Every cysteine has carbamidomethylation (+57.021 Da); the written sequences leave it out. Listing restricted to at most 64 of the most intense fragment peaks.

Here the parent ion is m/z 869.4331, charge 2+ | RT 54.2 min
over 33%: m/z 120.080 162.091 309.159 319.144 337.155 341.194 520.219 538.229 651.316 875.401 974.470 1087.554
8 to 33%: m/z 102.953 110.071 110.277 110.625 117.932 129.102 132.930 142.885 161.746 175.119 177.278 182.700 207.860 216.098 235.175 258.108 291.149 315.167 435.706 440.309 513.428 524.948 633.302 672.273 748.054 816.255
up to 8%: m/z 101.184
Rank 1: [Acetyl]-FFSNLLVGANYEHGK (high, 90%)
Mods: acetylation on the N-terminus
Molecular formula: C81H116N20O23
Precursor error: -0.3 ppm
Neutral mass: 1736.852 Da
Ions assigned: {"110.071": "imm(H)", "120.080": "imm(F)", "129.102": "y(1)-H2O+", "162.091": "a(1)+", "309.159": "a(2)+", "315.167": "int. SNL", "319.144": "b(2)-H2O+", "337.155": "b(2)+", "341.194": "y(3)+", "520.219": "b(4)-H2O+", "538.229": "b(4)+", "633.302": "y(5)+", "651.316": "b(5)+", "875.401": "y(8)+", "974.470": "y(9)+", "1087.554": "y(10)+"}

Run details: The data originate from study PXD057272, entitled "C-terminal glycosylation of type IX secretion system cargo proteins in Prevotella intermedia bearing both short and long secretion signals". Derived from Prevotella intermedia ATCC 25611 = DSM 20706. Sample conditions: strain: ATCC 25611; medium: brain-heart infusion and tryptic soy broth with hemin, vitamin K and cysteine; time: 24 h growth. Peptides were generated by digestion with trypsin. These spectra were measured on Orbitrap Fusion Lumos.